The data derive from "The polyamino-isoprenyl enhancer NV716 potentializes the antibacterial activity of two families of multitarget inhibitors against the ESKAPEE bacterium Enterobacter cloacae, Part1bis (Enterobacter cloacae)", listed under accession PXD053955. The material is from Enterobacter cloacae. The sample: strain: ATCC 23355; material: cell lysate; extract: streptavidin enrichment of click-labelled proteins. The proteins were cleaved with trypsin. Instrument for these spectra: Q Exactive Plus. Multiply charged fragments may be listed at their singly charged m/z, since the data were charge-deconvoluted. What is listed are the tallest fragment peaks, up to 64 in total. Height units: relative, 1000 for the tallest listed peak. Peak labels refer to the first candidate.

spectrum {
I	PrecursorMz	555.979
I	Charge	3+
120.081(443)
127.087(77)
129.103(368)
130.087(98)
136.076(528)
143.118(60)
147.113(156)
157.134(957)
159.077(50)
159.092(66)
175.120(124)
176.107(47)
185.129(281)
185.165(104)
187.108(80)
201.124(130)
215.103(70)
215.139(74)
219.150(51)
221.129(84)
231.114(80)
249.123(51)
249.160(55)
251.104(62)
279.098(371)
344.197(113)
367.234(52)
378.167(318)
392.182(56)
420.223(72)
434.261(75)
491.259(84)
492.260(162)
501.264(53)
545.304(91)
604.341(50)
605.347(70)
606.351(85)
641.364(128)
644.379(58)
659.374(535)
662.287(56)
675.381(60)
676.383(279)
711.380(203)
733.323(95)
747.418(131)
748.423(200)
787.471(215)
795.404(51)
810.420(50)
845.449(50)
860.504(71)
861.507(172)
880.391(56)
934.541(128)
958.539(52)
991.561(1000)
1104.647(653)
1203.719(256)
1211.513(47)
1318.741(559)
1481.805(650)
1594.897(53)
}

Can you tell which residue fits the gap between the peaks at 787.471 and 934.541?
Measured gap 147.070 versus residue mass 147.068: a match to phenylalanine (F).

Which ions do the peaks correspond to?
147.11 [y1], 434.26 [y4], 659.37 [y6], 787.47 [y7], 934.54 [y8], 991.56 [y9], 1104.65 [y10], 1203.72 [y11], 1318.74 [y12], 1481.81 [y13], 1594.90 [y14], 185.13 [b2], 129.10 [y1-18], 130.09 [y1-17], 641.36 [y6-18], 157.13 [a2], 187.11 [int(SV)], 215.10 [int(DV)], 251.10 [int(YD-28)], 279.10 [int(YD)], 378.17 [int(YDV)], 392.18 [int(LYD)], 120.08 [imm. F], 136.08 [imm. Y]

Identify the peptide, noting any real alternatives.
ALYDVIGFKPQTSVK 99%